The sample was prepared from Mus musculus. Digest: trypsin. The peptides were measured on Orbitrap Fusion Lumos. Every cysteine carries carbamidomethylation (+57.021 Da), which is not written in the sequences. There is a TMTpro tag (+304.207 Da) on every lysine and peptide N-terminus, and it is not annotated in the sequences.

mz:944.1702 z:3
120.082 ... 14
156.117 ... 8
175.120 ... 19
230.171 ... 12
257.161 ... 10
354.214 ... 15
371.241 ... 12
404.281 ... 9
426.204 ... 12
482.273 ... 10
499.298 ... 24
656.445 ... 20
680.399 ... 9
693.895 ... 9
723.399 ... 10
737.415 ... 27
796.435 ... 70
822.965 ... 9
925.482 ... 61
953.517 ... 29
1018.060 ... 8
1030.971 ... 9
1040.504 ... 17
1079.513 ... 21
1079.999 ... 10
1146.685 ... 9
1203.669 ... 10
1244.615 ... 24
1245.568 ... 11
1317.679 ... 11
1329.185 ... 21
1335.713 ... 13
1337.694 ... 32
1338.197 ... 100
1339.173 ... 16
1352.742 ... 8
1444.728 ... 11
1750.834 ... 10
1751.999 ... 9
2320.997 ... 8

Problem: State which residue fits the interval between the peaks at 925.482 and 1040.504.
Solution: Measured gap 115.022 versus residue mass 115.027: a match to aspartate (D).

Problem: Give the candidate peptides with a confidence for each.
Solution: VLRPPGGGSNFSLGFDEPAEQPVR
P(correct): 99%

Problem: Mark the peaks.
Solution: Imm-F = 120.082 | y1 = 175.120 | y2-NH3 = 257.161 | y3-NH3 = 354.214 | y3 = 371.241 | b1 = 404.281 | y4-NH3 = 482.273 | y4 = 499.298 | b3-NH3 = 656.445 | b11²⁺ = 693.895 | b12²⁺ = 737.415 | y7 = 796.435 | y8 = 925.482 | b16²⁺ = 953.517 | y20²⁺ = 1030.971 | y9 = 1040.504 | y21²⁺ = 1079.513 | y11 = 1244.615 | y13 = 1444.728

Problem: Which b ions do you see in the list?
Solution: b1, b11, b12 and b16.

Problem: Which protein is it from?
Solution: Jupiter microtubule associated homolog 1 (Jpt1, P97825), residues 20 to 43.

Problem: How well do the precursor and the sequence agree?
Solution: The calculated m/z is 944.1651, so the error is +5.4 ppm.

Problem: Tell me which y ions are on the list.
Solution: y1, y3, y4, y7, y8, y9, y11, y13, y20 and y21.